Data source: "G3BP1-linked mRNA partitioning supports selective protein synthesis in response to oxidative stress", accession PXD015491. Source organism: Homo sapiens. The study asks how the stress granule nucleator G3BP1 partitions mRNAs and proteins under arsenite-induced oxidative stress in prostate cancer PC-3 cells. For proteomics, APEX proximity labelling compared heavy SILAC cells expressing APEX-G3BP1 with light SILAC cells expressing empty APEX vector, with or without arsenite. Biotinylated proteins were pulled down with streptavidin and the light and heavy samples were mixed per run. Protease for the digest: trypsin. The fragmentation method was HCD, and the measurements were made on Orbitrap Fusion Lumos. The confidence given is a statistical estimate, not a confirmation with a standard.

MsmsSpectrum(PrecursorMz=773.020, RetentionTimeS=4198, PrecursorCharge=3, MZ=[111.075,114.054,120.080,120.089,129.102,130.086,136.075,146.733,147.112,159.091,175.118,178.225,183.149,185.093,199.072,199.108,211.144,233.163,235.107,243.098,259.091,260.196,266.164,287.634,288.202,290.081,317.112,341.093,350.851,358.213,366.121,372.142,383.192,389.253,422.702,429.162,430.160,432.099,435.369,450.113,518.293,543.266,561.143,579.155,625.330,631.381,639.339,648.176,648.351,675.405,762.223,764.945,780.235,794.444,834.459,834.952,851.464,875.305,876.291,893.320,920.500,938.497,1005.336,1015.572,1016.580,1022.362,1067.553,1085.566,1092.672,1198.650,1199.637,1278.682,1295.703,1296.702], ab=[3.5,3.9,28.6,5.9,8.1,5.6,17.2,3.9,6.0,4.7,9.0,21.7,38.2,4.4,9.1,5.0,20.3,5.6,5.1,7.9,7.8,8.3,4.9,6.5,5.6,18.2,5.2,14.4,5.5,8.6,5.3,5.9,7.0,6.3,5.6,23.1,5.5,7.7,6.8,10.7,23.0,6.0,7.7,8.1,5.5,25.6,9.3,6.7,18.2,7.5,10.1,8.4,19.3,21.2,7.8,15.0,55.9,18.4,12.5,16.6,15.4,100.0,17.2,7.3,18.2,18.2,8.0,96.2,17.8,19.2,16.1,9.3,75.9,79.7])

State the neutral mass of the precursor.
Subtract 1.00728 from the m/z and multiply the result by 3: 2316.038 Da.

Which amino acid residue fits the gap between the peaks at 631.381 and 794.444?
Gap 163.063: tyrosine (Y), residue mass 163.063.

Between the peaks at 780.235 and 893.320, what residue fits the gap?
The difference is 113.085, which corresponds to leucine or isoleucine (L/I), residue mass 113.084.

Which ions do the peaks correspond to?
175.118 [y1 +R], 288.202 [y2 +L], 389.253 [y3 +T], 518.293 [y4 +E], 631.381 [y5 +I], 794.444 [y6 +Y], 851.464 [y7 +G], 938.497 [y8 +S], 1085.566 [y9 +F], 1198.650 [y10 +L], 1295.703 [y11 +P], 648.351 [y11++], 290.081 [b2 +Q[+0.9840]C[+57.0215]], 450.113 [b3 +C[+57.0215]], 579.155 [b4 +E], 780.235 [b6 +SN], 893.320 [b7 +L], 1022.362 [b8 +E], 920.500 [y8-H2O], 1067.553 [y9-H2O], 1278.682 [y11-NH3], 432.099 [b3-H2O], 561.143 [b4-H2O], 648.176 [b5-H2O], 762.223 [b6-H2O], 875.305 [b7-H2O], 876.291 [b7-NH3], 1005.336 [b8-NH3], 183.149 [int(PL-CO)], 211.144 [int(PL)], 235.107 [int(FS)], 358.213 [int(PLF)], 120.080 [imm. F], 136.075 [imm. Y], 1296.702 [y11 isotope]

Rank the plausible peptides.
Q[+0.9840]C[+57.0215]C[+57.0215]ESNLEPLFSGYIETLR
How sure: 0.98

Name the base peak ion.
mz=938.497; ion=y8; description=the last 8 residues (SGYIETLR), charge 1+